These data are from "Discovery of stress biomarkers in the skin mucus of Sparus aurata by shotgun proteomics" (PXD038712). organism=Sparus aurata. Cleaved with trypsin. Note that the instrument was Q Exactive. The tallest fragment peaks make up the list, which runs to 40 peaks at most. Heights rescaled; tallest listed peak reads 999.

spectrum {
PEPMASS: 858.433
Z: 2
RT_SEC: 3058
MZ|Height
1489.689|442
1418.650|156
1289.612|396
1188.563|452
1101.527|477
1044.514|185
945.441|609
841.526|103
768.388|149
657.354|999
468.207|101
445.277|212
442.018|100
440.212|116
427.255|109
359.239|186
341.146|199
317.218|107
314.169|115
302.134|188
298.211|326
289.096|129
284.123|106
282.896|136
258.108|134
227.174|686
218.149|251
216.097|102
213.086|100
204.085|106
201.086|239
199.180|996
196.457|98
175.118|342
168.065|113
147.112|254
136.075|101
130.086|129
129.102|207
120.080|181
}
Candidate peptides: {"LIAETSGVC(cam)QPDQVAK": "99%"}
Elemental formula: C72H122N20O26S; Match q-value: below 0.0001; From protein: 3-dehydrosphinganine reductase (KDSR, A0A671YY09); Measured neutral mass: 1714.851 Da
Fragment ions: y1-18 129.102 | y1-17 130.086 | y1 147.112 | a2 199.180 | AE internal 201.086 | PD internal 213.086 | y2 218.149 | b2 227.174 | AET-18 internal 284.123 | C(cam)Q internal 289.096 | b3 298.211 | AET internal 302.134 | IAE internal 314.169 | y3 317.218 | QPD internal 341.146 | b4 427.255 | PDQV internal 440.212 | y4 445.277 | y6 657.354 | y7-17 768.388 | y8 945.441 | y9 1044.514 | y10 1101.527 | y11 1188.563 | y12 1289.612 | y13 1418.650 | y14 1489.689